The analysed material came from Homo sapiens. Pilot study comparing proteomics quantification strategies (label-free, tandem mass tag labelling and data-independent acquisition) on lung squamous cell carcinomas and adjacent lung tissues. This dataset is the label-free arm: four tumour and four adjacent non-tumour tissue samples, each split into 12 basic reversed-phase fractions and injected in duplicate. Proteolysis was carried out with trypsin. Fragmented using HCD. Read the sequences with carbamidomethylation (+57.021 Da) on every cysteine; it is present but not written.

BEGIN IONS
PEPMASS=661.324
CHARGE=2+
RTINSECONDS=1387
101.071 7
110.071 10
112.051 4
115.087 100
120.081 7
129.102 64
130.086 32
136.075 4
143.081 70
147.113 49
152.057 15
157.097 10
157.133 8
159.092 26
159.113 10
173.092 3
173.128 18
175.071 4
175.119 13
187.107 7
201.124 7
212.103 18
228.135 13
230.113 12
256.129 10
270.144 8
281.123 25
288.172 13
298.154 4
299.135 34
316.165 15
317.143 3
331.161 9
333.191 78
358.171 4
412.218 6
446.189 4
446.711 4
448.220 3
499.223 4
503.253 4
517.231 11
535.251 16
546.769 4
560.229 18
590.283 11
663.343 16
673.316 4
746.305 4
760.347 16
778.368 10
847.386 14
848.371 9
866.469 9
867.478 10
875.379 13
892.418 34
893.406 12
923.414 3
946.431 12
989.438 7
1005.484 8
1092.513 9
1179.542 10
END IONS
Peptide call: [Carbamyl]-VSSINDKSDWK (99%)
Mods: carbamylation on the N-terminus
Theoretical neutral mass: 1320.6310 Da
Share of listed intensity explained: 73%
Protein: Unconventional myosin-Ic (MYO1C, O00159)
Order not shown by the fragments: none
Matched peaks: y1 +K (147.113); y2 +W (333.191); y3 +D (448.220); y4 +S (535.251); y5 +K (663.343); y6 +D (778.368); y7 +N (892.418); y7(2+) (446.711); y8 +I (1005.484); y8(2+) (503.253); y9 +S (1092.513); y9(2+) (546.769); y10 +S (1179.542); y10(2+) (590.283); b1 +[Carbamyl]-V (143.081); b2 +S (230.113); b3 +S (317.143); b9 (989.438); y1-H2O (129.102); y1-NH3 (130.086); y2-NH3 (316.165); y4-H2O (517.231); y7-NH3 (875.379); b2-H2O (212.103); b3-H2O (299.135); b4-H2O (412.218); a1 (115.087); internal-SI-CO (173.128); internal-SS (175.071); internal-SI (201.124); internal-IN (228.135); internal-DKS (331.161); internal-NDK (358.171); internal-DKSD (446.189); W immonium (159.092)